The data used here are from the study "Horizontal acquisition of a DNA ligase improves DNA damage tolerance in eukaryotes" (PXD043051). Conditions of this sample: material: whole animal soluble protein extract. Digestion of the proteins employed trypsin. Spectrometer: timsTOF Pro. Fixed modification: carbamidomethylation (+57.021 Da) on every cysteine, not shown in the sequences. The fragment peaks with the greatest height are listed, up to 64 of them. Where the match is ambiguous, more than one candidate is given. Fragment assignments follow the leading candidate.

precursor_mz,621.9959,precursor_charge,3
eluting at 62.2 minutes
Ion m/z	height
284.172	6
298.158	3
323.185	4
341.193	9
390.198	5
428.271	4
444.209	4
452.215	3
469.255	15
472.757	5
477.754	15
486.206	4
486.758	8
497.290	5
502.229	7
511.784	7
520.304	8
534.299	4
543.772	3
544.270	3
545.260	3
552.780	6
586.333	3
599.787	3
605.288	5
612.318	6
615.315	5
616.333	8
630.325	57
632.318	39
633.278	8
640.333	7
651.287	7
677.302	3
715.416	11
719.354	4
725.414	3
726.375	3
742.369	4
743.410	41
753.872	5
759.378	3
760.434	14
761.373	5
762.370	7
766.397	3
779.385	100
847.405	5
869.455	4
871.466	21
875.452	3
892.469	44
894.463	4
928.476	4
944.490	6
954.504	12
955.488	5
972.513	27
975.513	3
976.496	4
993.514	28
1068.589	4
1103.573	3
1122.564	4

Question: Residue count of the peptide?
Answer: It contains 15 residues.

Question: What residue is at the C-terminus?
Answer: K, that is, lysine.

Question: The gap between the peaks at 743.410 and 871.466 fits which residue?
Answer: They sit 128.056 apart, and that matches glutamine (Q) (residue mass 128.059).

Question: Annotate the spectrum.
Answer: y2 284.172, y3 341.193, y4 469.255, y5 632.318, y6 779.385, y6(2+) 390.198, y7 892.469, y8 993.514, b3 428.271, b5 630.325, b6 743.410, b7 871.466, b8 972.513, b8(2+) 486.758, y3-H2O 323.185, y6-NH3 762.370, y7-NH3 875.452, y8-H2O 975.513, y8-NH3 976.496, y9-H2O 1103.573, y9-NH3(2+) 552.780, y13-H2O(2+) 766.397, b2-NH3 298.158, b4-H2O 497.290, b5-H2O 612.318, b6-NH3 726.375, b8-H2O 954.504, b8-NH3 955.488, b8-H2O(2+) 477.754, b9-NH3 1068.589, b9-H2O(2+) 534.299, a6 715.416, internal SDIQ 444.209, internal WISD 502.229

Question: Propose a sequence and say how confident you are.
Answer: KWISDIQTIFYQGHK - confident